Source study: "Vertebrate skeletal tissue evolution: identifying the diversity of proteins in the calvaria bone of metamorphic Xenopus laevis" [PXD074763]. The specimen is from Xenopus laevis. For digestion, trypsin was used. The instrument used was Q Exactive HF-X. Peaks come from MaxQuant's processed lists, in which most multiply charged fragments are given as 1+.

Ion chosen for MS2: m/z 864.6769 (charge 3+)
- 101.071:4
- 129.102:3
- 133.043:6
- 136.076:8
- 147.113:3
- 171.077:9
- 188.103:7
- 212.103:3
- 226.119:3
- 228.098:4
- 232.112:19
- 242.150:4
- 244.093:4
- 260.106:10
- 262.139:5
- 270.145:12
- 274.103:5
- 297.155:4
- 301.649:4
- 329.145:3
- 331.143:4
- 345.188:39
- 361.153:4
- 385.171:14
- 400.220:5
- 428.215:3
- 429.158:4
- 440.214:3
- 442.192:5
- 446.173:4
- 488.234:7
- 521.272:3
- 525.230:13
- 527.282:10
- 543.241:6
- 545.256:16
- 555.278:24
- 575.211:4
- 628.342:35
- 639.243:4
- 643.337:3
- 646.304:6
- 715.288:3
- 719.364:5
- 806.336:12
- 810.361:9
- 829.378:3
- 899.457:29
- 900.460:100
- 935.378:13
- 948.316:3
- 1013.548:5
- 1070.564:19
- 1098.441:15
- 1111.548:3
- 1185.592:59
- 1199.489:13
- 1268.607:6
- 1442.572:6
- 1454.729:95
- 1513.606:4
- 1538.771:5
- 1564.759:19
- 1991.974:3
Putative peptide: C(cam)VADESGSC(cam)IADQTYEC(cam)TGPEDK (0.99)
Mods: carbamidomethylation on C1, carbamidomethylation on C9 and carbamidomethylation on C17 | Formula: C102H158N28O45S3 | Theoretical neutral mass: 2591.0098 Da | Share of listed intensity explained: 25% | Backbone bonds with an ion: 15 of 22 | Source protein: Uncharacterized protein LOC108697054 (LOC108697054, A0A1L8FNW9) | Taxon: Xenopus laevis
What each peak is: 101.071 imm. Q; 129.102 y1-H2O; 133.043 a1; 136.076 imm. Y; 147.113 y1; 232.112 a2; 260.106 b2; 262.139 y2; 274.103 int ESG; 331.143 b3; 361.153 int SC(cam)I; 385.171 int TGPE; 428.215 int IADQ; 446.173 b4; 488.234 y4; 545.256 y5; 575.211 b5; 646.304 y6; 806.336 y7; 935.378 y8; 948.316 b9-H2O; 1098.441 y9; 1199.489 y10; 1442.572 y12; 1513.606 y13